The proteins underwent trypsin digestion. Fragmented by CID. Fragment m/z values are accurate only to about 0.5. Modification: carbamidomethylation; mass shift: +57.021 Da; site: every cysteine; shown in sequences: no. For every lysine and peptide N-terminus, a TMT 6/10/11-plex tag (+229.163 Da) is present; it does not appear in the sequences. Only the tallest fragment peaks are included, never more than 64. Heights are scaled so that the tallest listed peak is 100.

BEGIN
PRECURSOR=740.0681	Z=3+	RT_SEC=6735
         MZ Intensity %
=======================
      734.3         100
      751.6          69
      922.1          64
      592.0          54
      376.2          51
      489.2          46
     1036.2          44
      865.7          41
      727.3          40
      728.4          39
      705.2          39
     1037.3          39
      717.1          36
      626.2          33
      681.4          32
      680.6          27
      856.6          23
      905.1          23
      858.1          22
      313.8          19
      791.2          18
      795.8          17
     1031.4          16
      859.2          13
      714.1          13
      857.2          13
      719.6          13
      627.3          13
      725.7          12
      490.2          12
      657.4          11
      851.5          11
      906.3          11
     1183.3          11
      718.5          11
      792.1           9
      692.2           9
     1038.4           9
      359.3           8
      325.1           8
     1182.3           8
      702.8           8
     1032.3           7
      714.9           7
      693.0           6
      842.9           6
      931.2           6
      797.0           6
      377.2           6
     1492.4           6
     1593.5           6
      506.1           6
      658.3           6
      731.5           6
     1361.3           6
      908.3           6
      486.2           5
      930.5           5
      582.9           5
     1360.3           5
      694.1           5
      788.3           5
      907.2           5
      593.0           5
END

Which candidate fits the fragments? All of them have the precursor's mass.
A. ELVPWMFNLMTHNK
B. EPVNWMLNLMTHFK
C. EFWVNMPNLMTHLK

(C)
Matches among the b and y ions: 9 for A, 4 for B and 22 for C.

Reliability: 0.99
Assignments: 313.8 (y(3)^2), 376.2 (y(1)), 377.2 (y(1) iso1), 486.2 (y(6)^2), 489.2 (y(2)), 490.2 (y(2) iso1), 506.1 (b(2)), 592.0 (y(8)^2), 626.2 (y(3)), 627.3 (y(3) iso1), 657.4 (y(9)^2), 680.6 (b(9)^2), 692.2 (b(3)), 714.1 (y(10)^2), 727.3 (y(4)), 791.2 (b(4)), 792.1 (b(4) iso1), 857.2 (y(12)^2), 858.1 (y(5)), 859.2 (y(5) iso1), 865.7 (b(12)^2), 905.1 (b(5)), 906.3 (b(5) iso1), 922.1 (b(13)^2), 930.5 (y(13)^2), 1036.2 (b(6)), 1182.3 (y(8)), 1360.3 (b(9)), 1361.3 (b(9) iso1)